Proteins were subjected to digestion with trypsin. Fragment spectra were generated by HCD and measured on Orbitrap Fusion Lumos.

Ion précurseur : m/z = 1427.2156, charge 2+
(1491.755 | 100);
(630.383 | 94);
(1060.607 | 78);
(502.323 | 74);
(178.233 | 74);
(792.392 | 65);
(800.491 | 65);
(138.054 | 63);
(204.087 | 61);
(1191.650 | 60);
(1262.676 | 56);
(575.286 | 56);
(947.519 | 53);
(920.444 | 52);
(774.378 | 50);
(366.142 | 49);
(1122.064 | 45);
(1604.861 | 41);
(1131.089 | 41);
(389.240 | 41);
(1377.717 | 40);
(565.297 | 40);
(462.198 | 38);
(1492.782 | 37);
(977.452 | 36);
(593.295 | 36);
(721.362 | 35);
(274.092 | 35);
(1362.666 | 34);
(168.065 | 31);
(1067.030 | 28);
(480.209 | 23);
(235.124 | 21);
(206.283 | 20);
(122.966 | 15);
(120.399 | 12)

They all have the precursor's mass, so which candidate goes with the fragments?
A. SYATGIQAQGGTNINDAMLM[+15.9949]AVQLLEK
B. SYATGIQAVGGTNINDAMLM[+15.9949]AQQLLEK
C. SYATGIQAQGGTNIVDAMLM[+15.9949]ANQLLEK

Option A.

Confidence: almost certain
Marked peaks:
389.240  y3
462.198  b5-H2O
480.209  b5
502.323  y4
565.297  a6
575.286  b6-H2O
593.295  b6
630.383  y5
721.362  b7
774.378  b8-H2O
792.392  b8
800.491  y7
920.444  b9
947.519  y8
1060.607  y9
1067.030  y20 2+
1122.064  y21-H2O 2+
1191.650  y10
1262.676  y11
1362.666  b14
1377.717  y12
1491.755  y13
1604.861  y14